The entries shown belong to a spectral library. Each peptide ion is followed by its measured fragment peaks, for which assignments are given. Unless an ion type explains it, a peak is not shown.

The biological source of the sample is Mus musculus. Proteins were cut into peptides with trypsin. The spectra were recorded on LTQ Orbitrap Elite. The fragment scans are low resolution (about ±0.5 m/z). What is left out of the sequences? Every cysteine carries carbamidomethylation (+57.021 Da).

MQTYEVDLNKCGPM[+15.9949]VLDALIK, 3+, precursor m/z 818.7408
[617.06, 0.089] = y11(2+)
[672.42, 0.042] = y6
[720.26, 0.185] = b12(2+)
[738.37, 0.163] = y13(2+)
[794.77, 0.147] = y14(2+)
[851.90, 0.187] = y15(2+)
[918.54, 0.054] = y8
[966.30, 0.256] = y17(2+)
[1047.90, 0.446] = y18(2+)
[1072.63, 0.049] = y10
[1098.38, 1.000] = y19(2+) or b19(2+)
ID confidence: secure, 99%